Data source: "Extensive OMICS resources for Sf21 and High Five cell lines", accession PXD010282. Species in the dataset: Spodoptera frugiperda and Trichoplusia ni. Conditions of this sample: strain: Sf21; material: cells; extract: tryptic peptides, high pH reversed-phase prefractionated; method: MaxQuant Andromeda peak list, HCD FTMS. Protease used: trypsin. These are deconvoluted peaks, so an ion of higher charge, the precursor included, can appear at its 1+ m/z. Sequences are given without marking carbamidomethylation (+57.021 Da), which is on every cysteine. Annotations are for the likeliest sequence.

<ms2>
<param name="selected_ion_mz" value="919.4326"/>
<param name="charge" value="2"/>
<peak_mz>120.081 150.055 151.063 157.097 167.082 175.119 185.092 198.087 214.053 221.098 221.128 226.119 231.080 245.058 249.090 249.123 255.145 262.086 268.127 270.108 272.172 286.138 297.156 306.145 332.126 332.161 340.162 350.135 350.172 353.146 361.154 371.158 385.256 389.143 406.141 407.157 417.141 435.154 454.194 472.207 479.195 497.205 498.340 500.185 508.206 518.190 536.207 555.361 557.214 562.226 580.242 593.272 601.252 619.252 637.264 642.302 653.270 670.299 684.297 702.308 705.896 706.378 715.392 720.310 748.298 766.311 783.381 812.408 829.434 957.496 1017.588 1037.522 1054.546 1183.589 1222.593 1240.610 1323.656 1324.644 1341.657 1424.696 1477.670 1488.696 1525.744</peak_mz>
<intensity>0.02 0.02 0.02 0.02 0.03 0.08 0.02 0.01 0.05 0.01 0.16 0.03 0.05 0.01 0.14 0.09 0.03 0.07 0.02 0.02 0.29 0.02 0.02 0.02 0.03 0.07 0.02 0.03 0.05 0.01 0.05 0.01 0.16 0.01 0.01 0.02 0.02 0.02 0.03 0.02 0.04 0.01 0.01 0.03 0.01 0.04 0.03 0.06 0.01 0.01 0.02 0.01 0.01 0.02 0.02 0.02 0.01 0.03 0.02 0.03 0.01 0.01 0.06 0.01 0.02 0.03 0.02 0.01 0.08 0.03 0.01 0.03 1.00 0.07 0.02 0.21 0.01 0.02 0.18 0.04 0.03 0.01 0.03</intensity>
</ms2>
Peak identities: 1054.546 (y9), 272.172 (y2), 1240.610 (y11), 1341.657 (y12), 221.128 (a2), 385.256 (y3), 249.090 (TM(+15.99) internal), 249.123 (b2), 175.119 (y1), 829.434 (y7), 332.161 (b3-H2O), 1183.589 (y10), 555.361 (y5), 715.392 (y6), 231.080 (TM(+15.99)-H2O internal), 350.172 (b3), 1424.696 (y13-CH4SO), 479.195 (b4-H2O), 1037.522 (y9-NH3), 332.126 (TM(+15.99)T-H2O internal), 350.135 (TM(+15.99)T internal), 226.119 (PQ internal), 1525.744 (y14-CH4SO), 670.299 (PQNCGI internal), 766.311 (b7-H2O), 957.496 (y8), 255.145 (y2-NH3), 637.264 (b6-H2O), 340.162 (PQN internal), 120.081 (imm F), 1222.593 (y11-H2O), 407.157 (TM(+15.99)TG internal), 435.154 (M(+15.99)TGE internal), 580.242 (b5-H2O), 498.340 (y4), 497.205 (b4), 1488.696 (y13), 1323.656 (y12-H2O), 812.408 (y7-NH3), 221.098 (TM(+15.99)-CO internal), 557.214 (PQNCG internal)
Proposed peptide: TFTM(+15.99)TGEPQNCGILPR - almost certain
PTMs: oxidation on M4; Calculated mass: 1836.8499 Da; Precursor mass error: +0.4 ppm; Share of listed intensity explained: 79%; Cleavages seen: 14 of 15; Residues whose order the peaks leave open: T1-F2